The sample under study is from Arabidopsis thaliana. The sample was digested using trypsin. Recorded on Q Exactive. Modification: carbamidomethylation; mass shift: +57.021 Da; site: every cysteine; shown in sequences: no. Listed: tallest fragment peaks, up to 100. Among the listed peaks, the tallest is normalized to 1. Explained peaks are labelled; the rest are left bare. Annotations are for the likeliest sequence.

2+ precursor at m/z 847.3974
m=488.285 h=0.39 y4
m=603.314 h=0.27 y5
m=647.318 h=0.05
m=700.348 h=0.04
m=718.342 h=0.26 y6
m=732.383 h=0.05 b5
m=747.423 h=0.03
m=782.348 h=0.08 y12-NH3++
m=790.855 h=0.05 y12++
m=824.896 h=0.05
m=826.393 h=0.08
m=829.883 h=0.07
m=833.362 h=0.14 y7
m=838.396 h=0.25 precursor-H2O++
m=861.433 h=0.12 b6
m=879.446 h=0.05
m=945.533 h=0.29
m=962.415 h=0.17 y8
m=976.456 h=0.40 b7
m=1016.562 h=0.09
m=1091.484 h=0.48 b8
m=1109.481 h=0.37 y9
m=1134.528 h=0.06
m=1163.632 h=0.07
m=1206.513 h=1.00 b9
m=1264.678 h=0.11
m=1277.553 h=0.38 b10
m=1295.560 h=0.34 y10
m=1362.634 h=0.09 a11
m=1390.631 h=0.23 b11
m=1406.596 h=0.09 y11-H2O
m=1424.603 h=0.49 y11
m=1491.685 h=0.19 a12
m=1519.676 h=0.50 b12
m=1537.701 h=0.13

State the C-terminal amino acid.
R, arginine.

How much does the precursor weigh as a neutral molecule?
Using (m/z − 1.00728) × 2, the mass is 1692.780 Da.

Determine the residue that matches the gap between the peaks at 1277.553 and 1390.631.
The gap amounts to 113.078; the matching residue is leucine or isoleucine (L/I) at residue mass 113.084.

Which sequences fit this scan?
LREWFEDDDALER (high, 99%)
Looks chimeric with: VETGM[Oxidation]IKPGM[Oxidation]VVTFAPTGLTTEVK (3+, m/z 846.78): 747.42 y7, 945.53 y9, 1016.56 y10, 1163.63 y11, 1264.68 y12